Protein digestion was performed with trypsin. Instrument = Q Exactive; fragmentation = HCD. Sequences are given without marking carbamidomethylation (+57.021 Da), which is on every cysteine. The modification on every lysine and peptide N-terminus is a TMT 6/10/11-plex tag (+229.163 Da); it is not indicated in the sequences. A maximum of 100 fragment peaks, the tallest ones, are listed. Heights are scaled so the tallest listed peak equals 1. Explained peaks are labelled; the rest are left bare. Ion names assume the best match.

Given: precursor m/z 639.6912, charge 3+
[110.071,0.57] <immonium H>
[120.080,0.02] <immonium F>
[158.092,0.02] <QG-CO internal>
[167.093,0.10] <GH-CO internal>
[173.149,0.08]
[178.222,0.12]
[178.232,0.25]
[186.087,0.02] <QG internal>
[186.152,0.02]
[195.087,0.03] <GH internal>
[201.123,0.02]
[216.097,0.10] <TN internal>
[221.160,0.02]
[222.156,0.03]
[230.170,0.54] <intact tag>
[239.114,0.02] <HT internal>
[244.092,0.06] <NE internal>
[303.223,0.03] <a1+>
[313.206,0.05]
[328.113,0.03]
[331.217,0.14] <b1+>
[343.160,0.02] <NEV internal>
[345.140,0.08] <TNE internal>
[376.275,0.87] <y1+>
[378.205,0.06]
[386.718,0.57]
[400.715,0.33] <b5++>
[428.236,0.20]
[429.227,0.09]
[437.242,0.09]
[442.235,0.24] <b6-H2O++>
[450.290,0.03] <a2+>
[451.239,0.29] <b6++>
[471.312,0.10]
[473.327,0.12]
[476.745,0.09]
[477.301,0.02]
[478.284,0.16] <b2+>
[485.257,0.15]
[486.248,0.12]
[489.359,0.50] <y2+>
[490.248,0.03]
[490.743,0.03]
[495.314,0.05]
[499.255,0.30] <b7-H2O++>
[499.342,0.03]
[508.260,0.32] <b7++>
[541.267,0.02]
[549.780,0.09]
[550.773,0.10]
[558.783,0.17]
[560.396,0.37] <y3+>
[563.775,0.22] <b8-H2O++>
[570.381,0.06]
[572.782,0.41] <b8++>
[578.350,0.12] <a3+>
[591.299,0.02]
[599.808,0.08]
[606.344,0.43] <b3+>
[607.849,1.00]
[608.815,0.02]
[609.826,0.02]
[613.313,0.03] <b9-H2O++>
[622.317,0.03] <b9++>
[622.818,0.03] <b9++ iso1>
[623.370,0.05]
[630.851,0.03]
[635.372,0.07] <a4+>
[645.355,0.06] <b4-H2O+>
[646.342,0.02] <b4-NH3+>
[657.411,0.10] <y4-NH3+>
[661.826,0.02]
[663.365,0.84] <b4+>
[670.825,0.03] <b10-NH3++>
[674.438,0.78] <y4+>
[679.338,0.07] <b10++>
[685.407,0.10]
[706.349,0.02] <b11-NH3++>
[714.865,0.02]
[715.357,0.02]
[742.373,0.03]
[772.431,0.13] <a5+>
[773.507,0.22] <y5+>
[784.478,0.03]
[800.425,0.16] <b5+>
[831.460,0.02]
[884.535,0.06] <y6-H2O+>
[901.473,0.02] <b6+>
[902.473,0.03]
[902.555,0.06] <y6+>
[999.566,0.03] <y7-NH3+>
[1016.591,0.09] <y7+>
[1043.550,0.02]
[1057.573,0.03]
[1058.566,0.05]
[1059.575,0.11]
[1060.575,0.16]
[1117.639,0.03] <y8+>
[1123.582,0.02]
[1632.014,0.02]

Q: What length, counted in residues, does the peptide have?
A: It has 13 residues.

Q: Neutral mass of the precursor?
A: 1916.052 Da, where the mass equals 3 times (m/z − 1.00728).

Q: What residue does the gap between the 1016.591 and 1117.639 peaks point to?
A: Observed 101.048, residue mass 101.048, matched to threonine (T).

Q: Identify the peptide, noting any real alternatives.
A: TFQGHTNEVNAIK
Estimated confidence: 99%
Other possibilities: none close

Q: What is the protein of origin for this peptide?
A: TBL1X/Y related 1 (Tbl1x, A0A0G2JY80), residues 357 to 369 (shared; other genes: 1).

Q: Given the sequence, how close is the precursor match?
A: That is an error of -0.2 ppm, since the calculated m/z is 639.6913.